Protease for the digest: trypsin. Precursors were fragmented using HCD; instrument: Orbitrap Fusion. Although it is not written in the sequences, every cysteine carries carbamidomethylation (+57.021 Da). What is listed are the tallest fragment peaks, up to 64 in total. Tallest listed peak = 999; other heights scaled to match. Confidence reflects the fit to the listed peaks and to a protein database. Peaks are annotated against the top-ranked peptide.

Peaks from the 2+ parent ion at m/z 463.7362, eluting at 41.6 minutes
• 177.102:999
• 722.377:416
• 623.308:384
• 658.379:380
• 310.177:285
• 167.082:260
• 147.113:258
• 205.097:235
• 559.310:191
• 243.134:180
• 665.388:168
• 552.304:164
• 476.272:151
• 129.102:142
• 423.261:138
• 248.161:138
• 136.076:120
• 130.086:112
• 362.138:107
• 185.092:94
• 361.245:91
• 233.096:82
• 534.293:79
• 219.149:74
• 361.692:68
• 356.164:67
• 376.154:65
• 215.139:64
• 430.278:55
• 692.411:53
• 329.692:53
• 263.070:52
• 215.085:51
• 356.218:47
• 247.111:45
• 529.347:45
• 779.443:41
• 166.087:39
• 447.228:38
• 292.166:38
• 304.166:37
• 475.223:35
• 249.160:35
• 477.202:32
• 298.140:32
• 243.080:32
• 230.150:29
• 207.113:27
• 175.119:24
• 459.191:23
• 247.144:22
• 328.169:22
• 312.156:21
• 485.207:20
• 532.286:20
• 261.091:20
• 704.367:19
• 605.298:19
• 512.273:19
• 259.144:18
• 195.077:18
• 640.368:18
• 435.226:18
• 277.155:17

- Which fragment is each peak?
  y(1) at 147.113; y(2) at 248.161; y(3) at 361.245; y(4) at 476.272; y(5) at 623.308; y(5)(2+) at 312.156; y(6) at 722.377; y(6)(2+) at 361.692; y(7)(2+) at 435.226; b(2) at 205.097; b(3) at 304.166; y(1)-H2O at 129.102; y(1)-NH3 at 130.086; y(2)-H2O at 230.150; y(5)-CH4SO at 559.310; y(5)-H2O at 605.298; y(6)-CH4SO at 658.379; y(6)-H2O at 704.367; y(6)-CH4SO(2+) at 329.692; a(2) at 177.102; int. LT at 215.139; int. FV-CO at 219.149; int. VM[Oxidation] at 247.111; int. FV at 247.144; int. M[Oxidation]D at 263.070; int. VM[Oxidation]D at 362.138; int. M[Oxidation]DL at 376.154; int. VM[Oxidation]DL at 475.223; int. M[Oxidation]DLT at 477.202

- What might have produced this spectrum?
  1. GFVM[Oxidation]DLTK - 0.99

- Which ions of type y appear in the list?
  y1, y2, y3, y4, y5, y6 and y7.

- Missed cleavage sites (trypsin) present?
  No site was missed.

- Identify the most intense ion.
  m/z 177.102 is assigned as a(2), that is, the first 2 residues (GF), charge 1+, minus CO.